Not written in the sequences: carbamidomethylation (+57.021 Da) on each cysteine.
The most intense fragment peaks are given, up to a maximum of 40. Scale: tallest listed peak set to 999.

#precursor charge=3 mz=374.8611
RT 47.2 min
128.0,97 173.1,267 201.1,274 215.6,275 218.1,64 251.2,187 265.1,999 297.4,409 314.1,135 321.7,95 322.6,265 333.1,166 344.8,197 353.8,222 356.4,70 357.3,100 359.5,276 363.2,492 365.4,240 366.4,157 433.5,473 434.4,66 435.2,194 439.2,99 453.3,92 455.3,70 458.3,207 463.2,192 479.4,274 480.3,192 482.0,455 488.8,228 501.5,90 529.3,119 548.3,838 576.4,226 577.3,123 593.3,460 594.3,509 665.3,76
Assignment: GRPFADNFAK, probability 0.99
Mass error: -0.3 ppm
Explained intensity: 38%
Backbone bonds with an ion: 8 of 9
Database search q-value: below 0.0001
Organism: Staphylococcus aureus
Measured neutral mass: 1121.561 Da
Peaks accounted for: 265.1 = b5^2, 594.3 = y5, 297.4 = y5^2, 479.4 = y4, 322.6 = b6^2, 365.4 = y3, 488.8 = b9^2, 458.3 = b4, 333.1 = y6^2, 529.3 = b5, 453.3 = b8^2, 665.3 = y6, 356.4 = y9^3, 455.3 = y8^2, 218.1 = y2

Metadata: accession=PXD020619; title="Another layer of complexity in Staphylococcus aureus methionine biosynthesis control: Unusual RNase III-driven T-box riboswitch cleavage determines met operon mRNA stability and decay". Derived from Staphylococcus aureus subsp. aureus str. Newman. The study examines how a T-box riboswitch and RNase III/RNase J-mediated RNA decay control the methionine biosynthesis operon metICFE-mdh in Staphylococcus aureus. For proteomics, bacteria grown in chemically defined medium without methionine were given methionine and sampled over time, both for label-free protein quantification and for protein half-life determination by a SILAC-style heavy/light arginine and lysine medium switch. Enzyme: trypsin. Tandem mass spectra were obtained by CID. Fragment tolerance: 0.5 m/z.